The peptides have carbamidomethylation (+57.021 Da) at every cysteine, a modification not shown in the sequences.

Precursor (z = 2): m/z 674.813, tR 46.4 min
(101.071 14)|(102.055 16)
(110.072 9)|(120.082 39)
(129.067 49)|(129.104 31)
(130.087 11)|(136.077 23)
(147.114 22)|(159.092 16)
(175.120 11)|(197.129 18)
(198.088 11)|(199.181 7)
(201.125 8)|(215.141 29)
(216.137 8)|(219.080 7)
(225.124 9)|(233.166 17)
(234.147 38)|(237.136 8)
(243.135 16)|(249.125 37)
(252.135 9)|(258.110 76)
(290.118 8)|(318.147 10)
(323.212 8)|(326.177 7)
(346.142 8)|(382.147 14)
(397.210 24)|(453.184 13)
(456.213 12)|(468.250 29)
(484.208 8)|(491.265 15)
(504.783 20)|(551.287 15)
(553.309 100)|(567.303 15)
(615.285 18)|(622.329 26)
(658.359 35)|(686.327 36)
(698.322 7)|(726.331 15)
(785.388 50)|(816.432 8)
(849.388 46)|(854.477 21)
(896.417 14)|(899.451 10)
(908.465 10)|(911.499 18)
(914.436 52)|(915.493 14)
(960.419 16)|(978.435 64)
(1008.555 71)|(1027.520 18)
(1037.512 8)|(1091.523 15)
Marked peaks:
a2	101.071
imm E	102.055
b2	129.067
y1-H2O	129.104
y1-NH3	130.087
imm Y	136.077
y1	147.114
y2-H2O	216.137
y2	234.147
b3	258.110
int(AM(+15.99)A)	290.118
int(YAM(+15.99))	382.147
y3	397.210
int(YAM(+15.99)A)	453.184
y4	468.250
y5-CH4SO	551.287
y5	615.285
y6-CH4SO	622.329
y6	686.327
y7-CH4SO	785.388
y7	849.388
y8-CH4SO	914.436
y8-H2O	960.419
y8	978.435
y9-CH4SO	1027.520
y9	1091.523
Peptide: GAEIEYAM(+15.99)AYSK
Conf.: 99%
Runners-up: n/a
Molecular formula: C59H89N13O21S
Intensity explained: 52%
Bond coverage: 10 of 11
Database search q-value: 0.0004
Protein match: Myeloid-derived growth factor (MYDGF, Q969H8)
Species: Homo sapiens
Stretches of unproven order: G1-A2

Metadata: organism=Homo sapiens. The sample: strain: RKO; material: cell lysate; health: colorectal cancer; treatment: glyceraldehyde 3-phosphate. The enzyme used for digestion was trypsin. Recorded with HCD fragmentation (instrument: Orbitrap Fusion Lumos).